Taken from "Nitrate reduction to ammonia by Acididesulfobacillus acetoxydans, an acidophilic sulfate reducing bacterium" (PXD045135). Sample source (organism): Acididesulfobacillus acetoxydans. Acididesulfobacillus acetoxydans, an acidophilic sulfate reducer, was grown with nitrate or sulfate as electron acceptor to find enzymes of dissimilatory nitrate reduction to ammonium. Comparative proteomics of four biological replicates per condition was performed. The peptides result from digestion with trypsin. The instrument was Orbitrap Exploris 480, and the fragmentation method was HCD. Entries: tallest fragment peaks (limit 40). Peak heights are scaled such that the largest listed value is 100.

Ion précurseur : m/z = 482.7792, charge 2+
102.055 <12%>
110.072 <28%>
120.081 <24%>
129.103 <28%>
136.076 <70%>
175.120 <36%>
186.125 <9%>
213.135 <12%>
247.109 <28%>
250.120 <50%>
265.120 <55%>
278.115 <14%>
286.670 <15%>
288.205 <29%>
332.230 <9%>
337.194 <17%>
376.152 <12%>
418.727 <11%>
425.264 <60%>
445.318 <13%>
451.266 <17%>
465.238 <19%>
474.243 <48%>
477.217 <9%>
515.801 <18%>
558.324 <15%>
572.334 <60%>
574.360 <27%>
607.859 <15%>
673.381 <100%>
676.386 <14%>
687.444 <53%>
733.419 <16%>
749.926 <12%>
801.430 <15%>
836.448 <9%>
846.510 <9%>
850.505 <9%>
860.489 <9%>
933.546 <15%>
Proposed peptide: NYIEIGKK
Posterior probability: 0.99
Theoretical neutral mass: 963.5389 Da
Error: +5.1 ppm
Share of listed intensity explained: 28%
Backbone bonds with an ion: 5 of 7
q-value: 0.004
Cleavage: one end was not made by the enzyme
Fragment assignments: Imm-E (102.055), y1-H2O (129.103), Imm-Y (136.076), a2 (250.120), b2 (278.115), y3 (332.230), y4 (445.318), y5 (574.360), y6 (687.444), y7 (850.505)